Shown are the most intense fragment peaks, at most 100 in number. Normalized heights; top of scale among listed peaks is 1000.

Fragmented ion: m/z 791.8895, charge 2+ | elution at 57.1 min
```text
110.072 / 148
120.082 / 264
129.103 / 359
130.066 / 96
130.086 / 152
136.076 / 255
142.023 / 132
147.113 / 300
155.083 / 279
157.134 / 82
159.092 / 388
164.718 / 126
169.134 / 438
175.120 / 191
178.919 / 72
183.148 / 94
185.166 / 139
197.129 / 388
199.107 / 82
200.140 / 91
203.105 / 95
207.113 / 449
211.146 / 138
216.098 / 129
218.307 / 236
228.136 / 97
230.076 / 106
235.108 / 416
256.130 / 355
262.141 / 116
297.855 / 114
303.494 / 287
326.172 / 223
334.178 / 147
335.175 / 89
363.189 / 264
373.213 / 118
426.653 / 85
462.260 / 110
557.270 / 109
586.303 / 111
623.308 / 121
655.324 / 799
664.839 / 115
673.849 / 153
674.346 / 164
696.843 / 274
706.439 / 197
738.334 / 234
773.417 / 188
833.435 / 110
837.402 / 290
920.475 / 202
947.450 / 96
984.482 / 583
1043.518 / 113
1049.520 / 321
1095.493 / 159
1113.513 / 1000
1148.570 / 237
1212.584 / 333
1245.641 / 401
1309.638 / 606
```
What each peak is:
mz,ion
147.11,y1 +K
262.14,y2 +D
363.19,y3 +T
462.26,y4 +V
738.33,y6 +M[Oxidation]E
837.40,y7 +V
984.48,y8 +F
1113.51,y9 +E
557.27,y9^2
1212.58,y10 +V
1309.64,y11 +P
655.32,y11^2
129.10,y1-H2O
130.09,y1-NH3
920.48,y8-CH4SO
1049.52,y9-CH4SO
1095.49,y9-H2O
1245.64,y11-CH4SO
696.84,y12-H2O^2
155.08,b2-H2O
256.13,b3-H2O
169.13,internal PV-CO
197.13,internal PV
199.11,internal TP
203.11,internal TT
326.17,internal PVE
120.08,F immonium
Best match: ATTPVEFVM[Oxidation]EVTDK
Posterior probability: 99%
Elemental formula: C69H111N15O25S
Theoretical neutral mass: 1581.7596 Da
Matched intensity: 60%
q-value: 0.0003
Observed mass: 1581.764 Da
Stretches of unproven order: A1-T3, M9-E10

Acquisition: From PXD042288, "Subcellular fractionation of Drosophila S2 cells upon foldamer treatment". The sample analysed here came from Drosophila melanogaster. Sample details: material: cultured cells; medium: Schneider's Drosophila medium; time: 48 h. Proteins were subjected to digestion with trypsin. Tandem mass spectra were obtained on Q Exactive HF by means of HCD fragmentation.